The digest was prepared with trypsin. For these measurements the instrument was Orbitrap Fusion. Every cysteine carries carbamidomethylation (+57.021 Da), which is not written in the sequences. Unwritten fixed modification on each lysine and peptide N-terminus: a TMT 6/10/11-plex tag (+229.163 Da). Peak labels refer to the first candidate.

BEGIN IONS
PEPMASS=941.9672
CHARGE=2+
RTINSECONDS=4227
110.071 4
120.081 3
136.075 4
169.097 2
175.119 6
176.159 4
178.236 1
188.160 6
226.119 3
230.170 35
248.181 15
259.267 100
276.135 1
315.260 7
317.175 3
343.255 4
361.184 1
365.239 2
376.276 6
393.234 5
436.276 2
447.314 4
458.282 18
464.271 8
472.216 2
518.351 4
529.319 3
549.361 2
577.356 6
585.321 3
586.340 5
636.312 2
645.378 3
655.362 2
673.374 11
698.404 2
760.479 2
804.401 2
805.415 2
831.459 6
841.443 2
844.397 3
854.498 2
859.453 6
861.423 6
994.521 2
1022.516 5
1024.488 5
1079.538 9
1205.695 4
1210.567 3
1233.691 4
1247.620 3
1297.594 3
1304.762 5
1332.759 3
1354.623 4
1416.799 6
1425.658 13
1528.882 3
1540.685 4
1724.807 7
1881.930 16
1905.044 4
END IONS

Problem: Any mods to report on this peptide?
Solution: No, nothing to report.

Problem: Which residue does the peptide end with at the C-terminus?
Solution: R (arginine).

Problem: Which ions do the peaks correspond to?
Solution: 175.119 (y1 +R), 361.184 (y3 +GE), 636.312 (y5 +FQ), 804.401 (y7 +PA), 861.423 (y8 +G), 1024.488 (y9 +Y), 1210.567 (y10 +W), 1297.594 (y11 +S), 1354.623 (y12 +G), 1425.658 (y13 +A), 1540.685 (y14 +D), 343.255 (b1 +L), 458.282 (b2 +D), 529.319 (b3 +A), 586.340 (b4 +G), 673.374 (b5 +S), 859.453 (b6 +W), 1022.516 (b7 +Y), 1079.538 (b8 +G), 1247.620 (b10 +PA), 472.216 (y4-NH3), 844.397 (y8-NH3), 655.362 (b5-H2O), 841.443 (b6-H2O), 315.260 (a1), 645.378 (a5), 831.459 (a6), 994.521 (a7), 226.119 (internal GPA), 120.081 (imm. F), 136.075 (imm. Y), 230.170 (tag ion)

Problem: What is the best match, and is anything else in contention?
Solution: LDAGSWYGPAFQGER
Certainty: 0.99

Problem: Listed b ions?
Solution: b1, b2, b3, b4, b5, b6, b7, b8 and b10.

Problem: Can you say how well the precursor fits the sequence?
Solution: The theoretical m/z is 941.9679, which gives an error of -0.7 ppm.

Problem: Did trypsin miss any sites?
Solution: It has none.

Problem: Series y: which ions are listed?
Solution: y1, y3, y5, y7, y8, y9, y10, y11, y12, y13 and y14.